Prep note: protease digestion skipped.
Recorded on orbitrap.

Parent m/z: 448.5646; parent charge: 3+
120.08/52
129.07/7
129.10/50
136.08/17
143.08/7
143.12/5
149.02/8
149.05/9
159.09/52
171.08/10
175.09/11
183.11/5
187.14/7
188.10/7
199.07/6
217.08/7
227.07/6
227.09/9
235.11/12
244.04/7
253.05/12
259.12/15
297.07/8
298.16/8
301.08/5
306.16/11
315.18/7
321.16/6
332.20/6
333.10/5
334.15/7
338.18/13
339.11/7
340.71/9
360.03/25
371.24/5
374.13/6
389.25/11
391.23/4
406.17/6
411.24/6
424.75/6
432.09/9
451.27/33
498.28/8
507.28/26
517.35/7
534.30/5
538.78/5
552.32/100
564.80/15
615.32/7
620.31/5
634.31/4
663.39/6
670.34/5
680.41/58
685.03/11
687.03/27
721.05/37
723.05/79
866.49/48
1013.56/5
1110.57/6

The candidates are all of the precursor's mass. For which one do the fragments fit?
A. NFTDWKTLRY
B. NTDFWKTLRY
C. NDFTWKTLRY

It is B, NTDFWKTLRY. b and y ions with a match: 7 for A, 10 for B and 7 for C.

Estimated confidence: 99%
Explained peaks:
* 120.08 = immonium F
* 136.08 = immonium Y
* 159.09 = immonium W
* 188.10 = a(2)
* 199.07 = b(2)-NH3
* 217.08 = internal TD
* 306.16 = internal FW-CO
* 315.18 = internal WK
* 321.16 = y(2)-NH3
* 332.20 = y(5)-NH3++
* 334.15 = internal FW
* 338.18 = y(2)
* 340.71 = y(5)++
* 371.24 = internal TLR
* 424.75 = y(6)-H2O++
* 451.27 = y(3)
* 498.28 = y(7)-H2O++
* 507.28 = y(7)++
* 534.30 = y(4)-H2O
* 552.32 = y(4)
* 564.80 = y(8)++
* 615.32 = y(9)++
* 663.39 = y(5)-NH3
* 680.41 = y(5)
* 866.49 = y(6)
* 1013.56 = y(7)
* 1110.57 = y(8)-H2O